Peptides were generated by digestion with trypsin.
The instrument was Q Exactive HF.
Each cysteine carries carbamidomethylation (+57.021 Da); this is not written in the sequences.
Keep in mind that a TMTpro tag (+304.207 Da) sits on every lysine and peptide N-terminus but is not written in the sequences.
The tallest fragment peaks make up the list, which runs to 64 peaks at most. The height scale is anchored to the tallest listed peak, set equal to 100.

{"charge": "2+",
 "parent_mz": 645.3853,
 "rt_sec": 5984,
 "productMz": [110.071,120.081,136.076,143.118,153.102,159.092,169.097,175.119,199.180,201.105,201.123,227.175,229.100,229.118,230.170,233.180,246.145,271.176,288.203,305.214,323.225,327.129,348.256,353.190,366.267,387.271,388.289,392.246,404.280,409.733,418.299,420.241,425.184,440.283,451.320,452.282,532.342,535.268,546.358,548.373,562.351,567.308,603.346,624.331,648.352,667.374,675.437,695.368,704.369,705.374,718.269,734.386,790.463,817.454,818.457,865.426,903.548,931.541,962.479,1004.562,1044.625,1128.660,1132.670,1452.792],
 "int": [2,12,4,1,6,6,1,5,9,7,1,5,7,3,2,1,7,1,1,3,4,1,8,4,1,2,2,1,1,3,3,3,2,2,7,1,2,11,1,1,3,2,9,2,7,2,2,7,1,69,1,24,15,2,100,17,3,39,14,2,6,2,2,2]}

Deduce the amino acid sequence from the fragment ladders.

Precursor (2+) at m/z 645.3853: neutral mass 1288.756 Da.

The b ladder begins at 1.007 (a proton) and is read from the N-terminus:
b1 420.241: +419.234 = D with the terminal +304.21
b2 535.268: +115.027 = D
b3 648.352: +113.084 = L/I
b4 705.374: +57.022 = G
b5 818.457: +113.083 = L/I
b6 931.541: +113.084 = L/I
b7 1044.625: +113.084 = L/I
How far from the last b ion to MH+ minus water? 227.13 = a gap (could be A + R, or L/I + N, or Q + V, in either order)

These singly charged ions give only part of the sequence: DDLGLLL[227.13]. Mass does not tell L from I, so L stands for either.

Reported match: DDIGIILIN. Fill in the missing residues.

227.13: IN, 227.127 by calculation
Calculated mass 1288.756 Da; observed 1288.756 Da.

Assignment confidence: secure, 99%
Assigned peaks:
mz,ion
199.18,internal II-CO
227.18,internal II
229.12,y2-NH3
246.15,y2
305.21,whole tag
392.25,a1
420.24,b1
535.27,b2
648.35,b3
705.37,b4
790.46,a5
818.46,b5
903.55,a6
931.54,b6
1044.63,b7